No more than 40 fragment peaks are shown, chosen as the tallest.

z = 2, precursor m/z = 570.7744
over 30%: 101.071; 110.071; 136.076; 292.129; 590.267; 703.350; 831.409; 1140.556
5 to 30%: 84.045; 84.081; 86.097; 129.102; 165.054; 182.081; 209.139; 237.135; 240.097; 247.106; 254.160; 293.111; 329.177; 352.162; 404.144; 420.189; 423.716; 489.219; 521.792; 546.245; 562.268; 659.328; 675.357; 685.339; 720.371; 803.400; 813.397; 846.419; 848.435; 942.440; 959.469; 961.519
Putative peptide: HVDHTLQQY
Confidence: confident
Theoretical neutral mass: 1139.5360 Da
Precursor error: -1.5 ppm
Matched intensity: 69%
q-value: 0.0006
From protein: BLOC-2 complex member HPS5 (HPS5, Q9UPZ3)
Protein positions: 760-768
Organism: Homo sapiens
Order taken from the database: H1-V2
Interpreted peaks: Imm-Q-NH3 84.05, Imm-L/I 86.10, Imm-Q 101.07, Imm-H 110.07, Imm-Y 136.08, y1 182.08, a2 209.14, b2 237.14, y2-H2O 292.13, y2-NH3 293.11, b3 352.16, y3-H2O 420.19, b4 489.22, b5 590.27, a6 675.36, b6-H2O 685.34, b6 703.35, b7-H2O 813.40, b7 831.41, b8-NH3 942.44, b8 959.47

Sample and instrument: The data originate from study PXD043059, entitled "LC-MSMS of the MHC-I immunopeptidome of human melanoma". Sampled organism(s): Homo sapiens. Experimental condition: extract: MHC class I immunoprecipitated peptides. Digestion: none; peptides measured without protease treatment. Instrument used: orbitrap.